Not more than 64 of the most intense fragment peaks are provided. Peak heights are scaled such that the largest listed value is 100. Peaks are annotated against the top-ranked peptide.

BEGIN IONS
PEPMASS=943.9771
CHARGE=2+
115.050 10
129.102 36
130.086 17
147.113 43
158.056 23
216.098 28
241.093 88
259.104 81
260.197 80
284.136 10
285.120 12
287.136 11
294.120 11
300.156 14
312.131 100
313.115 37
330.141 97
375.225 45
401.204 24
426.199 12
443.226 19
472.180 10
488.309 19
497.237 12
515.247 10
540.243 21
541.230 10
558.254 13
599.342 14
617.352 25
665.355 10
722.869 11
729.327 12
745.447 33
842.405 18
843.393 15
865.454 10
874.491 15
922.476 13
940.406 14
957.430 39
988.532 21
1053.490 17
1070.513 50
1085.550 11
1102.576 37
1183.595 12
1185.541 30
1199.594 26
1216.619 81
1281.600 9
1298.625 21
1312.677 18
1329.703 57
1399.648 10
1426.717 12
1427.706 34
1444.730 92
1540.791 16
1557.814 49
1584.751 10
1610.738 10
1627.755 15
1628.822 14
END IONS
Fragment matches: y1 (147.113), y2 (260.197), y3 (375.225), y4 (488.309), y5 (617.352), y6 (745.447), y7 (874.491), y8 (988.532), y9 (1102.576), y10 (1216.619), y11 (1329.703), y11^2+ (665.355), y12 (1444.730), y12^2+ (722.869), y13 (1557.814), y15^2+ (865.454), b12 (1399.648), b14 (1627.755), y1-18 (129.102), y1-17 (130.086), y5-18 (599.342), y9-17 (1085.550), y10-17 (1199.594), y11-17 (1312.677), y12-18 (1426.717), y12-17 (1427.706), y13-17 (1540.791), ALD internal (300.156), TALD internal (401.204), NNNE internal (472.180)
Possible peptides:
1) [Acetyl]-N[Deamidated]TALDLNNNEKEIDLK (0.90)
Modifications: acetylation on the N-terminus and deamidation on N1; Monoisotopic mass: 1885.9269 Da; Precursor error: +6.8 ppm; Matched intensity: 50%; Measured neutral mass: 1885.940 Da; Order not shown by the fragments: T2-A3

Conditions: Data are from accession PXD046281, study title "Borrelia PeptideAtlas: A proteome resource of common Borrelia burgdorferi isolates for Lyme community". Species: Borreliella burgdorferi. Experimental condition: run type: fraction series; strain: B31-5A4; extract: total proteome, high pH reversed-phase fractionation; fraction: fraction 8.